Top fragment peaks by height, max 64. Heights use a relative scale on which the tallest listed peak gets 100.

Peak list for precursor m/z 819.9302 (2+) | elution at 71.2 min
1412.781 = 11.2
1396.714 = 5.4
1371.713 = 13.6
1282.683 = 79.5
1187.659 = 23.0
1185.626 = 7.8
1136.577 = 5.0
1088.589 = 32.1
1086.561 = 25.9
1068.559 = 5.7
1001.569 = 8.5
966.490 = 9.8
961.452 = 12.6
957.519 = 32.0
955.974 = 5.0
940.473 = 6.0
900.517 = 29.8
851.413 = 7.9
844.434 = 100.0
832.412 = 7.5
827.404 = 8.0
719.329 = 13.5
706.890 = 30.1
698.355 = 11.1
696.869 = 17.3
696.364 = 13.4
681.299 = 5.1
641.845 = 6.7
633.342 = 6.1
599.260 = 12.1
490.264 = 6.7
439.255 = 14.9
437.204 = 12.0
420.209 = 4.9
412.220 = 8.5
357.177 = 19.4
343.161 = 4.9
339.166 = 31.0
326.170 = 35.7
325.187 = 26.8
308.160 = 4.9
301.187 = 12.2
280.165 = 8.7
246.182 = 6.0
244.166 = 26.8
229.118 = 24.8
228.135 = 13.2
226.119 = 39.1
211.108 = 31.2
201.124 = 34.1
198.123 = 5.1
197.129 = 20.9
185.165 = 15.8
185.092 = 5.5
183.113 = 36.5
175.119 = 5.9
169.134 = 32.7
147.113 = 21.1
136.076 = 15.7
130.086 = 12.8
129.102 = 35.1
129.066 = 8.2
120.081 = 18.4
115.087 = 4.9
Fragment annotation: 844.434 = y7; 1282.683 = y11; 226.119 = QP internal; 326.170 = PVE internal; 129.102 = y1-H2O; 201.124 = a2; 169.134 = PV-CO internal; 957.519 = y8; 211.108 = b2-H2O; 339.166 = b3-H2O; 325.187 = VQP internal; 1086.561 = y9; 229.118 = b2; 147.113 = y1; 197.129 = PV internal; 357.177 = b3; 696.869 = y12-H2O 2+; 439.255 = PVEL internal; 228.135 = VQ internal; 130.086 = y1-NH3; 599.260 = PNC(cam)NL internal; 437.204 = b4-NH3; 827.404 = y7-NH3; 1185.626 = y10; 641.845 = y11 2+; 633.342 = y5; 246.182 = y2; 1068.559 = y9-H2O; 198.123 = QP-CO internal; 308.160 = PVE-H2O internal
First choice: EVQPVELPNC(cam)NLVK, 99%
Calculated monoisotopic mass: 1637.8447 Da
Mass error: +0.7 ppm
Share of listed intensity explained: 62%
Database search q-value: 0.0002
Taxon: Homo sapiens
Measured neutral mass: 1637.846 Da
Stretches of unproven order: E1-V2, P8-N9, C10-L12
Looks chimeric with: KVPQVSTPTLVEVSR, 2+, precursor 820.47. Ions: 175.119 = y1; 490.264 = y4; 900.517 = y8; 1001.569 = y9; 1088.589 = y10; 1187.659 = y11; 1412.781 = y13

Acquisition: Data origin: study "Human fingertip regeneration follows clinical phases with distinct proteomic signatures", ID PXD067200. Organism of origin: Homo sapiens. The sample: material: wound fluid; clinical group: fingertip amputation wound; treatment: silicone finger cap. Digest: trypsin. Run on Q Exactive HF.